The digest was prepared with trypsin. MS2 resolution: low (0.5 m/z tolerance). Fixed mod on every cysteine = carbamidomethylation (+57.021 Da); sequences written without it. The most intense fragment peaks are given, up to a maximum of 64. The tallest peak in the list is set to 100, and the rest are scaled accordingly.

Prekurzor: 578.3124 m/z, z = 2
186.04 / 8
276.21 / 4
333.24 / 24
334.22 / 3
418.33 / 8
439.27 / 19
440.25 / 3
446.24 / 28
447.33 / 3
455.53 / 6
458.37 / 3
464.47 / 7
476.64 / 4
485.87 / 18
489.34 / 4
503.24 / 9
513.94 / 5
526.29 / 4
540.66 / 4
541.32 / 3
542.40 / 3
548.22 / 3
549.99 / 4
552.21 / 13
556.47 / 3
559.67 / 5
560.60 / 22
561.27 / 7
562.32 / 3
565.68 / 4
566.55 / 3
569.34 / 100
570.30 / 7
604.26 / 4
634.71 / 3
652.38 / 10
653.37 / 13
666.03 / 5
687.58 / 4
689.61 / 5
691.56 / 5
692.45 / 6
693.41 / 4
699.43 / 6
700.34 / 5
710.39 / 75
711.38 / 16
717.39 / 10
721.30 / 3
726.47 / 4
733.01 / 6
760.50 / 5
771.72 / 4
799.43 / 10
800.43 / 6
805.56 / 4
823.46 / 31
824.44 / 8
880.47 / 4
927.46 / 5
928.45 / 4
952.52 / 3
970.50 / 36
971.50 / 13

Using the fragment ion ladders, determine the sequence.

The precursor ion (m/z 578.3124, charge 2+) has a neutral mass of 1154.610 Da.

The y series is read from the C-terminus and starts from water plus a proton (19.018):
y2 276.21: +257.19 = possibly A + W, or C(+57.02) + P, or E + K/Q, or R + T (order not shown)
y3 439.27: +163.06 = Y
y4 552.21: +112.94 = L/I
y5 653.37: +101.16 = T
y6 710.39: +57.02 = G
y7 823.46: +113.07 = L/I
y8 970.50: +147.04 = F
From: last y ion; to: whole peptide (MH+); difference: 185.12 = possibly A + N, or G + K/Q (order not shown)

b ladder, starting at 1.007 for a proton, read from the N-terminus:
b2 186.04: +185.03 = possibly A + N, or G + K/Q (order not shown)
b3 333.24: +147.20 = F
b4 446.24: +113.00 = L/I
b5 503.24: +57.00 = G
b6 604.26: +101.02 = T
b7 717.39: +113.13 = L/I
b8 880.47: +163.08 = Y
The whole peptide (MH+ - H2O) lies 257.14 above the last b ion, matching possibly A + W, or C(+57.02) + P, or E + K/Q, or R + T (order not shown)

What the steps support is (185.03 Da)FLGTLY(257.19 Da); they leave the rest open. Any L could be I.

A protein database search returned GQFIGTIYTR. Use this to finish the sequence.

- GQ: calculated 185.080, observed 185.03
- TR: calculated 257.149, observed 257.19
Calculated mass 1154.608 Da; observed 1154.610 Da.

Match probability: 0.99
Explained peaks:
276.21	y2+
439.27	y3+
552.21	y4+
653.37	y5+
710.39	y6+
823.46	y7+
970.50	y8+
485.87	y8++
186.04	b2+
333.24	b3+
446.24	b4+
503.24	b5+
604.26	b6+
717.39	b7+
880.47	b8+
692.45	y6-H2O+
952.52	y8-H2O+
699.43	b7-H2O+
418.33	a4+
569.34	parent-H2O++
440.25	y3+ 13C
447.33	b4+ 13C
711.38	y6+ 13C
824.44	y7+ 13C
971.50	y8+ 13C